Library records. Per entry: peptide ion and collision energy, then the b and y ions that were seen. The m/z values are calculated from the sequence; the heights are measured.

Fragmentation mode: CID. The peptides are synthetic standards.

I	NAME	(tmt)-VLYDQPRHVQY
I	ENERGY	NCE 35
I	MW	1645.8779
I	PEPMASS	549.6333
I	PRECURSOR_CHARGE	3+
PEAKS
182.0812; 3 = y1,
310.1397; 6 = y2,
400.2141; 1 = y6(2+),
409.2082; 1 = y3,
442.3227; 4 = b2,
464.2434; 10 = y7(2+),
521.7569; 1 = y8(2+),
605.3860; 4 = b3,
619.8458; 25 = b8(2+),
669.3800; 100 = b9(2+),
720.4130; 31 = b4,
733.4093; 16 = b10(2+),
799.4210; 4 = y6,
848.4716; 3 = b5
//

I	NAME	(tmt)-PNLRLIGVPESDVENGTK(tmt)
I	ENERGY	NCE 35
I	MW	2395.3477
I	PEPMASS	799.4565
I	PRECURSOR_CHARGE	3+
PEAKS
355.7292; 5 = b4(2+),
376.2757; 19 = y1,
412.2712; 1 = b5(2+),
438.7531; 1 = y6(2+),
441.2659; 4 = b2,
468.8132; 3 = b6(2+),
477.3234; 10 = y2,
496.2665; 4 = y7(2+),
497.3240; 18 = b7(2+),
534.3448; 21 = y3,
546.8582; 22 = b8(2+),
554.3500; 4 = b3,
595.3846; 5 = b9(2+),
604.3038; 8 = y9(2+),
648.3878; 31 = y4,
652.8302; 18 = y10(2+),
659.9059; 21 = b10(2+),
702.3644; 6 = y11(2+),
703.4219; 18 = b11(2+),
710.4510; 10 = b4,
730.8751; 6 = y12(2+),
760.9354; 100 = b12(2+),
777.4304; 49 = y5,
787.4172; 50 = y13(2+),
810.4695; 14 = b13(2+),
823.5352; 5 = b5,
843.9592; 6 = y14(2+),
874.9908; 40 = b14(2+),
876.4988; 46 = y6,
922.0098; 6 = y15(2+),
932.0123; 19 = b15(2+),
936.6192; 9 = b6,
960.5231; 17 = b16(2+),
991.5258; 10 = y7,
993.6407; 13 = b7,
1011.0469; 17 = b17(2+),
1035.5732; 12 = y17(2+),
1078.5577; 15 = y8,
1092.7091; 32 = b8,
1189.7618; 1 = b9,
1207.6003; 1 = y9,
1304.6532; 17 = y10,
1318.8044; 3 = b10,
1405.8364; 3 = b11,
1460.7430; 1 = y12,
1520.8634; 3 = b12,
1619.9318; 1 = b13
//

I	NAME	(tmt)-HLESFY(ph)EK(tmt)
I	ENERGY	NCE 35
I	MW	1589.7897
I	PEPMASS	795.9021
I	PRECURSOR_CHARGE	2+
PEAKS
367.2291; 52 = b1,
376.2757; 36 = y1,
480.3132; 47 = b2,
505.3183; 13 = y2,
543.7466; 1 = b6(2+),
608.2679; 7 = b7(2+),
609.3558; 83 = b3,
696.3878; 14 = b4,
748.3480; 35 = y3,
843.4562; 12 = b5,
895.4164; 22 = y4,
982.4484; 100 = y5,
1086.4858; 9 = b6,
1111.4910; 13 = y6,
1215.5284; 34 = b7,
1224.5751; 48 = y7
//